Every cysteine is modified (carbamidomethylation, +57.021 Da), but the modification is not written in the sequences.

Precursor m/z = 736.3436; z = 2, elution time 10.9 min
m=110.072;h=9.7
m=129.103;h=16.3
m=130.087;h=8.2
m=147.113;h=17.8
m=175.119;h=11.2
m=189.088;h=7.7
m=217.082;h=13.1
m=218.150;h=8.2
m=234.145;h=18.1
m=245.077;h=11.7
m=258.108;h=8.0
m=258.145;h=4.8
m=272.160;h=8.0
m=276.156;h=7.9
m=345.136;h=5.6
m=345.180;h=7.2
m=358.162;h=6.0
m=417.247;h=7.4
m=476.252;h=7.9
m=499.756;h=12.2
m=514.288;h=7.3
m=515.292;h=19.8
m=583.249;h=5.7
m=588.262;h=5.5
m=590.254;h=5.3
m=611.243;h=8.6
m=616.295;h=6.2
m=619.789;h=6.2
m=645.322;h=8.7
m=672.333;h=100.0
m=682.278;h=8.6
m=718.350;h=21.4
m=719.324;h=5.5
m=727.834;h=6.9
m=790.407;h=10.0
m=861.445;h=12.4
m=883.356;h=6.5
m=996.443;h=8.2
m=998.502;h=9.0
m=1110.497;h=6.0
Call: SEQEHASNLNQSK 99%
Modifications: none
Formula: C58H94N20O25
Monoisotopic mass: 1470.6699 Da
Error: +1.9 ppm
Matched intensity: 46%
Backbone bonds with an ion: 9 of 12
Taxon: Caenorhabditis elegans
Precursor neutral mass: 1470.673 Da
Residues the ladder does not order: S1-E2, S7-N8, N10-Q11
Interpreted peaks: 110.07 H immonium, 129.10 y1-H2O, 130.09 y1-NH3, 147.11 y1, 189.09 a2, 217.08 b2, 234.15 y2, 258.11 internal-EQ, 345.14 b3, 345.18 y3-NH3, 476.25 y4, 499.76 y9++, 583.25 a5, 611.24 b5, 619.79 y11-NH3++, 682.28 b6, 727.83 p-NH3++, 790.41 y7, 861.45 y8, 883.36 b8, 996.44 b9, 998.50 y9

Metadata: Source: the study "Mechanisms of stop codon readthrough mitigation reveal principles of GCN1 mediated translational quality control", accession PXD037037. Species in the dataset: Caenorhabditis elegans and Homo sapiens. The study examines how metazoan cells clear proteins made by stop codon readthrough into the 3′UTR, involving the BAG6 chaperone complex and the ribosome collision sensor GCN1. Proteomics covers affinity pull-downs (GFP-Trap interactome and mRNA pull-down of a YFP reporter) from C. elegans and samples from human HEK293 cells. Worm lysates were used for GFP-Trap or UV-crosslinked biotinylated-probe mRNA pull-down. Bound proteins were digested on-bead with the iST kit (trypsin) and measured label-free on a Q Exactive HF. The protease here was trypsin. Note that the data were acquired on Q Exactive HF with HCD fragmentation.